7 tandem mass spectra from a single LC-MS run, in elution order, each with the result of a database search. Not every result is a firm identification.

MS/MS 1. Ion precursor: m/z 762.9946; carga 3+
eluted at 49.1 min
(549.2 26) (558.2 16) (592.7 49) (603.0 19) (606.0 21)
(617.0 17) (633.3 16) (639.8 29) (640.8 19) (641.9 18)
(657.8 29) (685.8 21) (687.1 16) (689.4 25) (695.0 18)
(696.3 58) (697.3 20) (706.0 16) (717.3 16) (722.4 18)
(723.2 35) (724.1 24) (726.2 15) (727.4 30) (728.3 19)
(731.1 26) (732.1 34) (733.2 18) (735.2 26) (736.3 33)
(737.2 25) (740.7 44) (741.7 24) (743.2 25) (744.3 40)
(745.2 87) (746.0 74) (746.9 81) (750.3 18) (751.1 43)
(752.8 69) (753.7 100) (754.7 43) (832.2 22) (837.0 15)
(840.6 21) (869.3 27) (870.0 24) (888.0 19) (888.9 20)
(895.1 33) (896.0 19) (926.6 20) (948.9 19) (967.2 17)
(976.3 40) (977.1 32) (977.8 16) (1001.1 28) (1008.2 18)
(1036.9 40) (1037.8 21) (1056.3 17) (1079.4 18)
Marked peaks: {"y4": 549.2, "y5 +G": 606.0, "y6 +E": 735.2, "y7 +C[Carbamidomethyl]": 895.1, "y8 +I": 1008.2, "b7": 745.2, "b11++": 558.2, "b12++ +Y": 639.8, "b13++ +I": 696.3, "b16++ +C[Carbamidomethyl]EG": 869.3, "b18++ +DV": 976.3, "b19++ +C[Carbamidomethyl]": 1056.3, "y7 isotope": 896.0}
Putative IDs:
1) DDEGKAEVAEAYIC[Carbamidomethyl]EGDVC[Carbamidomethyl]R picked at isotope +1 (near certain, 99%)
Molecular formula: C92H144N26O38S2
Neutral mass: 2285.962 Da (M+1 peak)

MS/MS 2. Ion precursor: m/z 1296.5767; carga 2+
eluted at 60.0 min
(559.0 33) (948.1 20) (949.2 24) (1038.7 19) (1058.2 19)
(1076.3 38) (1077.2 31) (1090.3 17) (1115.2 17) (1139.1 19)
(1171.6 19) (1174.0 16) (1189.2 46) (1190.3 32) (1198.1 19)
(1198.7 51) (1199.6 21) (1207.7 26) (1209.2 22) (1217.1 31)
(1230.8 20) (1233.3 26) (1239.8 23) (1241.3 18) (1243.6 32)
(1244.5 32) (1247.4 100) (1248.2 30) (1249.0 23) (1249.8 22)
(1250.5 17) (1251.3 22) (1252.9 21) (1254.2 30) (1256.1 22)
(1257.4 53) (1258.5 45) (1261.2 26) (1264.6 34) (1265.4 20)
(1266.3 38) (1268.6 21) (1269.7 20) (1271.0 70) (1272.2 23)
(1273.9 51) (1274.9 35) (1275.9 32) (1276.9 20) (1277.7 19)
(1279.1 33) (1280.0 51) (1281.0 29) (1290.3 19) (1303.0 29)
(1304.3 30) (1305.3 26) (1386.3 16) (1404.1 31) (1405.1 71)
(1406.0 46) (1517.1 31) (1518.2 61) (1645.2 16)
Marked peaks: no assignments
Putative IDs: no reliable match
Neutral mass: 2591.139 Da

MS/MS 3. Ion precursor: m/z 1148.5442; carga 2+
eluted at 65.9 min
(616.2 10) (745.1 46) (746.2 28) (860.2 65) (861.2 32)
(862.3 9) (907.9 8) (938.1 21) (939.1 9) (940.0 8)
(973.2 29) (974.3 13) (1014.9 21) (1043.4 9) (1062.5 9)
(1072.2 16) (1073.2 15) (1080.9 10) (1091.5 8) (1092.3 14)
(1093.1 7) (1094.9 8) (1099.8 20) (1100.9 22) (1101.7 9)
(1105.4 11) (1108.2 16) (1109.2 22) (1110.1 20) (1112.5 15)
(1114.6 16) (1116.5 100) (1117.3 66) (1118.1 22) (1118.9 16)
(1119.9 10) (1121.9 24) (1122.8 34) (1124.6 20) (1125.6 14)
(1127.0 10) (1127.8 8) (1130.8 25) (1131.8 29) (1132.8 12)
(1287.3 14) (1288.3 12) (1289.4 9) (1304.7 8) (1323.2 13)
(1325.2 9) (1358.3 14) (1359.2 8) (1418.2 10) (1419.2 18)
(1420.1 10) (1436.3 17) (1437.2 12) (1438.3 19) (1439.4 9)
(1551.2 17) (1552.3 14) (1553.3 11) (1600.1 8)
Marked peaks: {"y5": 616.2, "y6 +E": 745.1, "y7 +N[Deamidated]": 860.2, "y8 +L": 973.2, "y9 +V": 1072.2, "y18++": 1043.4, "b8": 938.1, "b12": 1323.2, "b13 +L": 1436.3, "y6 isotope": 746.2, "y7 isotope": 861.2, "b8 isotope": 939.1, "y8 isotope": 974.3, "b13 isotope": 1437.2}
Putative IDs:
1) LPM[Oxidation]FGC[Carbamidomethyl]TDASQVLN[Deamidated]ELQEVK (toss-up, 45%)
2) LPM[Oxidation]FGC[Carbamidomethyl]TDASQVLNELQ[Deamidated]EVK (long shot, 5%)
Too few site-determining ions to place the modification firmly.
Neutral mass: 2295.074 Da

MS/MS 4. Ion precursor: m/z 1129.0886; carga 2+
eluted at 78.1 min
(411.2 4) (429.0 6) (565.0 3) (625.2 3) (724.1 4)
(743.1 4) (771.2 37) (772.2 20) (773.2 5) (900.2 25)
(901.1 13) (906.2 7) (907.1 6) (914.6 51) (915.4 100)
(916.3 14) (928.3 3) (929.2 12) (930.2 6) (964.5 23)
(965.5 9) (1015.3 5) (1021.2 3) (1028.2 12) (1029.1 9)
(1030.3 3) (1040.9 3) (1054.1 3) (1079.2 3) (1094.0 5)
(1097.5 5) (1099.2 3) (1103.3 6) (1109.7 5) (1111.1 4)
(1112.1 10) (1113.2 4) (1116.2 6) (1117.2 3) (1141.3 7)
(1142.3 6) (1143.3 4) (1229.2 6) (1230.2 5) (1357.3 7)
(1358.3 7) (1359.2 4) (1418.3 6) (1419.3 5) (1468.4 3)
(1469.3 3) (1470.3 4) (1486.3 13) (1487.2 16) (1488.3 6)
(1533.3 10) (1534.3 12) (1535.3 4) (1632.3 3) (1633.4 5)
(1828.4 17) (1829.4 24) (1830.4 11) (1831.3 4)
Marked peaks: {"y7": 771.2, "y8 +E": 900.2, "y9 +Q": 1028.2, "y10 +L": 1141.3, "y12 +NY": 1418.3, "y13 +N[Deamidated]": 1533.3, "y16++ +PVV": 915.4, "y17++ +V": 964.5, "b4": 429.0, "b6 +PV": 625.2, "b7 +V": 724.1, "b10 +N[Deamidated]NY": 1116.2, "b11 +L": 1229.2, "b12 +Q": 1357.3, "b13 +E": 1486.3, "b10-NH3": 1099.2, "b13-H2O": 1468.4, "b13-NH3": 1469.3, "y7 isotope": 772.2, "y8 isotope": 901.1, "y9 isotope": 1029.1, "b10 isotope": 1117.2, "y10 isotope": 1142.3, "b11 isotope": 1230.2, "b12 isotope": 1358.3, "y12 isotope": 1419.3, "y13 isotope": 1534.3}
Putative IDs:
1) DTIVPVVN[Deamidated]NYLQEPTDLVAR (toss-up, 60%)
2) DTIVPVVNN[Deamidated]YLQEPTDLVAR (long shot, 35%)
Too few site-determining ions to place the modification firmly.
Neutral mass: 2256.163 Da

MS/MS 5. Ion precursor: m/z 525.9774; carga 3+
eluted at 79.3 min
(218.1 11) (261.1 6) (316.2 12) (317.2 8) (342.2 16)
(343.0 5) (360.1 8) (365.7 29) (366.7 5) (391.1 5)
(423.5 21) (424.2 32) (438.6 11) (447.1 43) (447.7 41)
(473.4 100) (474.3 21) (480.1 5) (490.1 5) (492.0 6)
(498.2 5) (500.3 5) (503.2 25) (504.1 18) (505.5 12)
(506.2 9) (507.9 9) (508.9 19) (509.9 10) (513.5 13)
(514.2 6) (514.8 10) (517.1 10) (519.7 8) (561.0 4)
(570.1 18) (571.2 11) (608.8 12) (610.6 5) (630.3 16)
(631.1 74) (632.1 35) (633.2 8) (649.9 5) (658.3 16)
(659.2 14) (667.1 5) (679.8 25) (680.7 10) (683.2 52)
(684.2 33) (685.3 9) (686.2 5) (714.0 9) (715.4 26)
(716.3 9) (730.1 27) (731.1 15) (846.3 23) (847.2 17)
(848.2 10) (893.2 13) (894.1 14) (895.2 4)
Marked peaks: {"y2 +AK": 218.1, "y5 +DAV": 503.2, "y6 +Q": 631.1, "y7++ +V": 365.7, "y8++ +Y": 447.1, "y11++ +PII": 608.8, "y12++ +V": 658.3, "b2 +FL": 261.1, "b3 +V": 360.1, "b5 +PI": 570.1, "b6 +I": 683.2, "b7 +Y": 846.3, "b7++": 424.2, "b8++ +V": 473.4, "b11++ +QDA": 630.3, "b12++ +V": 679.8, "b13++ +A": 715.4, "prec-H2O+++": 519.7, "y6 isotope": 632.1}
Putative IDs:
1) FLVPIIYVQDAVAK (near certain, 99%)
Molecular formula: C77H122N16O19
Neutral mass: 1574.910 Da

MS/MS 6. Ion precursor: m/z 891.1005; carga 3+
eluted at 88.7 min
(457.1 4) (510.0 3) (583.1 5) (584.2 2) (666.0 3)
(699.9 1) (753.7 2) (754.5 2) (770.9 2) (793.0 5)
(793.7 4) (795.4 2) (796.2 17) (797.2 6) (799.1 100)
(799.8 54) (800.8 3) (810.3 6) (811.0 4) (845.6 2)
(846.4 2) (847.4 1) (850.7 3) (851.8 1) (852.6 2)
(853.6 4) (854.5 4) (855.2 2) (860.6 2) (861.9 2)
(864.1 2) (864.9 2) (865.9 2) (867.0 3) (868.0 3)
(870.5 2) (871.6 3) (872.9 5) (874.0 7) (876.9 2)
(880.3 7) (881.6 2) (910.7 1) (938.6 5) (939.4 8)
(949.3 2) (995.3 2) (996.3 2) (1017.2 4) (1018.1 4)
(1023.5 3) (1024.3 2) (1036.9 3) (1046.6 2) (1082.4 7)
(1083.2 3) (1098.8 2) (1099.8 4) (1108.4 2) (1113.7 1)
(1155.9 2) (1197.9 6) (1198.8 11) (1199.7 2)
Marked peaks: {"b8": 995.3, "y21+++ or b21+++": 799.1}
Putative IDs:
1) YLC[Carbamidomethyl]KTEAELREAWAPGDLGYATR picked at isotope +1 (toss-up, 40%)
Neutral mass: 2670.280 Da (M+1 peak)

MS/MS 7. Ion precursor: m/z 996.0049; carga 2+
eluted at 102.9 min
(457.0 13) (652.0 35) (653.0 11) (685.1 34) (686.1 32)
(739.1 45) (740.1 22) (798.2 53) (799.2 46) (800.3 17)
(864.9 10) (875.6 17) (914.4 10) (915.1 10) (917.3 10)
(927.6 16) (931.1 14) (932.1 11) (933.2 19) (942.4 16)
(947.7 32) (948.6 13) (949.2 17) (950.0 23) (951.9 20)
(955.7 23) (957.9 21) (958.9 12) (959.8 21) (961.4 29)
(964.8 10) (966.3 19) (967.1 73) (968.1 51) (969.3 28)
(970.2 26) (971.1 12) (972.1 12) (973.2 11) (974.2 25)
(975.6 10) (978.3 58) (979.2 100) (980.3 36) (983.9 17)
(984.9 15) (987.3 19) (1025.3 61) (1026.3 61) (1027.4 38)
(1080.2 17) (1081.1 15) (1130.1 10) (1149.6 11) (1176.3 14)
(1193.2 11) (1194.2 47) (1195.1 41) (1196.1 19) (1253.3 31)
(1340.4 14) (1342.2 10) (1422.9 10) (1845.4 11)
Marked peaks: no assignments
Putative IDs: unassigned
Neutral mass: 1989.995 Da

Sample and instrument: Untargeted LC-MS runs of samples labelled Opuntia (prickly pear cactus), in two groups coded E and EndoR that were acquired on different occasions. The protein sample was treated with trypsin for digestion. The data were collected using CID fragmentation. Fragment m/z values are accurate only to about 0.5.